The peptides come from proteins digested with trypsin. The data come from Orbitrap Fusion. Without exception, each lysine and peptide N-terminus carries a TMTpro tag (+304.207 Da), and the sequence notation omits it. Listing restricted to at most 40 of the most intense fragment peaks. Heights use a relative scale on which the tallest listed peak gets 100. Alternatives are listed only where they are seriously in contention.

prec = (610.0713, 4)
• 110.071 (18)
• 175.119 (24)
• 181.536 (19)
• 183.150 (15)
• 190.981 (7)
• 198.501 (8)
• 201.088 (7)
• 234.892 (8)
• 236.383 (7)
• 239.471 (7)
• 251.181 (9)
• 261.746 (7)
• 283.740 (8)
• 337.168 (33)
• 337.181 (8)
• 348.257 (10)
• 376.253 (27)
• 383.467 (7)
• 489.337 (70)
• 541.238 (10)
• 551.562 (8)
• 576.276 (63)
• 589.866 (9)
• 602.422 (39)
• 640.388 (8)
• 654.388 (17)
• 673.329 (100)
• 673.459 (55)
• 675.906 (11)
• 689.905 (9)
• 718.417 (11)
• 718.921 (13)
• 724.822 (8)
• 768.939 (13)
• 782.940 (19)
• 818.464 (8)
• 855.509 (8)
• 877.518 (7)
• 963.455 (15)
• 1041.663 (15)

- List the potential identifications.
  ALLAPLASHEAGEAEPGSQER - near certain

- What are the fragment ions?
    175.12 y1
  576.28 y5
  673.33 y6
  337.17 y6^2
  376.25 b1
  489.34 b2
  602.42 b3
  673.46 b4
  1041.66 b8
  589.87 b9^2
  654.39 b10^2
  689.91 b11^2
  718.42 b12^2
  782.94 b13^2
  818.46 b14^2
  348.26 a1
  201.09 EA internal
  110.07 H immonium
  718.92 b12^2 iso1

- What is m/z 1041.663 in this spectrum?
  The peak at m/z 1041.663 is b8: the first 8 residues (ALLAPLAS), charge 1+.